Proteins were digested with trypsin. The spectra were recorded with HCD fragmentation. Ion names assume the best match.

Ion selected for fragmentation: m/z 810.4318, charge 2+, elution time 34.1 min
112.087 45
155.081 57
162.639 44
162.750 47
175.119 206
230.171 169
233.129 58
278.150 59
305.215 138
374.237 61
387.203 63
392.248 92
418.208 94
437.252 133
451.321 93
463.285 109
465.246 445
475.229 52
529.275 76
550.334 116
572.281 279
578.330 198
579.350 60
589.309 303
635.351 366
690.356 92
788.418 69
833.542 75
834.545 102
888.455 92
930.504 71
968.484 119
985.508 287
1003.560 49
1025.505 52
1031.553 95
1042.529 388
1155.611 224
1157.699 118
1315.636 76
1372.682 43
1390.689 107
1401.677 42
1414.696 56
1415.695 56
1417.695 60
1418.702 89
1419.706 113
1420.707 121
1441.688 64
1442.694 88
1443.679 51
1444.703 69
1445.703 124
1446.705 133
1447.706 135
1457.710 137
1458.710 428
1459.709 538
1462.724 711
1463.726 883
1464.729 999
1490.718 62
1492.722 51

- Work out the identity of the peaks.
  112.087 R-NH3 immonium
175.119 y1
305.215 cleaved tag
387.203 y7-H2O 2+
418.208 y3-NH3
437.252 a1
465.246 b1
475.229 y4-NH3
550.334 a2
572.281 y5-NH3
578.330 b2
589.309 y5
635.351 b3
690.356 y6
888.455 y8
930.504 b6
968.484 y9-NH3
985.508 y9
1003.560 a7
1025.505 y10-NH3
1031.553 b7
1042.529 y10
1155.611 y11

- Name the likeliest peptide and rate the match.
  (+304.21)-C(+57.02)LGPPTTPGPYR
Assignment confidence: high

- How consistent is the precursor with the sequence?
  Expected m/z 810.4304; deviation +1.8 ppm.

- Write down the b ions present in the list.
  b1, b2, b3, b6 and b7.

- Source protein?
  DNA-3-methyladenine glycosylase (MPG, P29372), residues 61 to 72.

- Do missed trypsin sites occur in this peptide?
  Zero missed sites.